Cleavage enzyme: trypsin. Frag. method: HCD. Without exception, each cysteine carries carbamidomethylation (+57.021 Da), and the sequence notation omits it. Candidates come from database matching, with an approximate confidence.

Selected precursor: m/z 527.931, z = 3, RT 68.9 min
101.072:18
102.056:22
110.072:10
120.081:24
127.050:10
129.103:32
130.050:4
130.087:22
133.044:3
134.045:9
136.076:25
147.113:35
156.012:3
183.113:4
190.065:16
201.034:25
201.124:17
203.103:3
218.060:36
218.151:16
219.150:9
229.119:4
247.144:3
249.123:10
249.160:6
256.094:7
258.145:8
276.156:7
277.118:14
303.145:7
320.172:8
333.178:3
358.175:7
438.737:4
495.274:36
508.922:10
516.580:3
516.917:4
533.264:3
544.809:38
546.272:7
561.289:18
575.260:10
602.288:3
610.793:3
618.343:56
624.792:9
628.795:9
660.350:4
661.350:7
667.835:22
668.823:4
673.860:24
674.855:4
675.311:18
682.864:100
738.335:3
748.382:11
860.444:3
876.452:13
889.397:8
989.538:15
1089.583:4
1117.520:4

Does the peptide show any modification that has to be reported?
No, none.

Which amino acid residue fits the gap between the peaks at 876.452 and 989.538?
Observed difference: 113.086. Matching residue: leucine or isoleucine (L/I). Residue mass: 113.084.

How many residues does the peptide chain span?
13 residues.

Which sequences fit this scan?
1. GCEFVLQSRQTEK, firm, 99%

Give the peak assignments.
147.113 [y1] | 276.156 [y2] | 876.452 [y7] | 438.737 [y7(2+)] | 989.538 [y8] | 495.274 [y8(2+)] | 544.809 [y9(2+)] | 618.343 [y10(2+)] | 682.864 [y11(2+)] | 508.922 [y12(3+)] | 218.060 [b2] | 129.103 [y1-H2O] | 130.087 [y1-NH3] | 258.145 [y2-H2O] | 673.860 [y11-H2O(2+)] | 190.065 [a2] | 219.150 [internal FV-CO] | 247.144 [internal FV] | 249.123 [internal EF-CO] | 277.118 [internal EF] | 101.072 [imm(Q)] | 102.056 [imm(E)] | 120.081 [imm(F)] | 133.044 [imm(C(cam))]